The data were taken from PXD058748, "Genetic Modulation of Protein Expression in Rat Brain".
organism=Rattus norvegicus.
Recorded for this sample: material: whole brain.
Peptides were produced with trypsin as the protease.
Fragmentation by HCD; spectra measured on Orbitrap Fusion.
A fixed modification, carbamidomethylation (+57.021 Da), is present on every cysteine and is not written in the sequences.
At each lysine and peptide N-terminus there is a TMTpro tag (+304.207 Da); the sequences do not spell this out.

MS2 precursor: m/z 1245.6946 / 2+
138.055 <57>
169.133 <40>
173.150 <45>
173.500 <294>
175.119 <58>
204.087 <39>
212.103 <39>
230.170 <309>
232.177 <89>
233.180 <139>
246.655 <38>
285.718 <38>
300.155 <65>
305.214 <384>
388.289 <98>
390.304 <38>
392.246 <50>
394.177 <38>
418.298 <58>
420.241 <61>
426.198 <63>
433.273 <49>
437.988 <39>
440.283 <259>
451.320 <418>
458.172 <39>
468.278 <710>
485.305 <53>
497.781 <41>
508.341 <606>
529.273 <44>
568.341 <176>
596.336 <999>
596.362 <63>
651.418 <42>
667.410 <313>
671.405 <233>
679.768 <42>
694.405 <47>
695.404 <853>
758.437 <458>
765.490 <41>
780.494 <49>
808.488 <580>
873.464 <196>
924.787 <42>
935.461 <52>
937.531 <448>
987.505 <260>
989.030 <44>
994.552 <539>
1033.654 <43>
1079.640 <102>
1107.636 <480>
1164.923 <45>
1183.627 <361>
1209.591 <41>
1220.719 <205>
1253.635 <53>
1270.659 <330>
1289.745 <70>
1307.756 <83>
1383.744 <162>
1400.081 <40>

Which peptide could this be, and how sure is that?
  YQVIEGIISPVNDSYGK - 99%

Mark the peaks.
- 300.155: int(IEG)
- 305.214: tag ion
- 426.198: int(PVND)
- 440.283: a1
- 451.320: y1
- 468.278: b1
- 508.341: y2
- 568.341: a2
- 596.336: b2
- 667.410: a3
- 671.405: y3
- 695.404: b3
- 758.437: y4
- 780.494: a4
- 808.488: b4
- 873.464: y5
- 937.531: b5
- 987.505: y6
- 994.552: b6
- 1079.640: a7
- 1107.636: b7
- 1183.627: y8
- 1220.719: b8
- 1253.635: y9-NH3
- 1270.659: y9
- 1289.745: b9-H2O
- 1307.756: b9
- 1383.744: y10

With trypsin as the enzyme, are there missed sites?
None.

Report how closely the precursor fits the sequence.
Theoretical m/z = 1245.6904, thus error = +3.4 ppm.

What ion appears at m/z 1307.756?
It is b9 at m/z 1307.756: the first 9 residues (YQVIEGIIS), charge 1+.